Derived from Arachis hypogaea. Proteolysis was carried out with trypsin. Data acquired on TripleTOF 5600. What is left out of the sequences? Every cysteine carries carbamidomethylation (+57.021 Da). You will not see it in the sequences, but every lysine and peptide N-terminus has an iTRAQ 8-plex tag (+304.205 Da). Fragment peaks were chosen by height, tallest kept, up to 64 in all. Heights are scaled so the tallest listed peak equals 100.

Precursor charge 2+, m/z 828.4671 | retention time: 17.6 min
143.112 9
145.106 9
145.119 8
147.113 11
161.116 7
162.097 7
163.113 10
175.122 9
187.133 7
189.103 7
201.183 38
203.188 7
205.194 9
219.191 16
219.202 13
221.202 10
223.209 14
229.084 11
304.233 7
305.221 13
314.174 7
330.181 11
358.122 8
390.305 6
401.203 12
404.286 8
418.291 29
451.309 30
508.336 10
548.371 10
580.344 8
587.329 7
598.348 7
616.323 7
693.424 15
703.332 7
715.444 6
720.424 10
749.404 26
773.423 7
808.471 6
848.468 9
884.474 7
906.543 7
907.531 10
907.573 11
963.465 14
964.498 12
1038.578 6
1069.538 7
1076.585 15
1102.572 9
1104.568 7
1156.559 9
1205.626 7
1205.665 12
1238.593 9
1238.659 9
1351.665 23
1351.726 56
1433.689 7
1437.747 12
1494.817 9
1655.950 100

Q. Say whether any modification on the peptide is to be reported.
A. No reportable modification.

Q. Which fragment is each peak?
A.
390.305	a1
418.291	b1
451.309	y1
749.404	b4
808.471	y4
848.468	b5
907.531	y5
1076.585	b7
1205.626	b8
1238.659	y8

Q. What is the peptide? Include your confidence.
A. LSEDVDLEK
Conf.: 95%
Other contenders: n/a

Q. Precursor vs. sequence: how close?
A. Using the theoretical m/z of 828.4692, one obtains an error of -2.6 ppm.